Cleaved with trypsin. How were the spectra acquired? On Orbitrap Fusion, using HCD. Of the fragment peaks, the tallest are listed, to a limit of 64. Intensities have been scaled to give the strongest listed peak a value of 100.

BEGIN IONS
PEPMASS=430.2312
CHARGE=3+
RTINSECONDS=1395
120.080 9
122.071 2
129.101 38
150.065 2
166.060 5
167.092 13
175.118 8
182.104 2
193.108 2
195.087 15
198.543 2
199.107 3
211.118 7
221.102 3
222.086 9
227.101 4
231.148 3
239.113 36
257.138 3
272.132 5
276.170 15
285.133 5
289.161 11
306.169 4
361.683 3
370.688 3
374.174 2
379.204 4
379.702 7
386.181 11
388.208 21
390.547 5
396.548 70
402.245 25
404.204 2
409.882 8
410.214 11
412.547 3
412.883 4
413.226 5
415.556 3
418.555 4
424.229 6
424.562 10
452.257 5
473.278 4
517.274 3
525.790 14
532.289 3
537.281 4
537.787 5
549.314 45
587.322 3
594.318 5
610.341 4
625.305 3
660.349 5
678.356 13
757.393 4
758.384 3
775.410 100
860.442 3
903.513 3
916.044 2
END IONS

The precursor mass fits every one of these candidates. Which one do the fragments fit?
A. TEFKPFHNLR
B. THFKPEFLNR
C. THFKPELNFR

Candidate B. How many b and y ions does each candidate match? 3 for A, 15 for B and 13 for C.

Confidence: very strong, 99%
Fragment matches: y6 = 775.410, y9+++ = 396.548, y4 = 549.314, b2 = 239.113, y3 = 402.245, y6++ = 388.208, internal-FK = 276.170, y8++ = 525.790, y5 = 678.356, b3 = 386.181, y2 = 289.161, imm. F = 120.080, y1 = 175.118, a2 = 211.118, precursor-H2O+++ = 424.229, internal-HF = 285.133, y2-NH3 = 272.132, y9++ = 594.318, y5-H2O = 660.349, y7++ = 452.257, internal-PE = 227.101, y6-H2O++ = 379.204, y6-H2O = 757.393, b5++ = 306.169, y4-NH3 = 532.289, b2-H2O = 221.102, y6-NH3 = 758.384, b6++ = 370.688, internal-PE-CO = 199.107, b6-H2O++ = 361.683, internal-HF-CO = 257.138, y7 = 903.513, y8-NH3++ = 517.274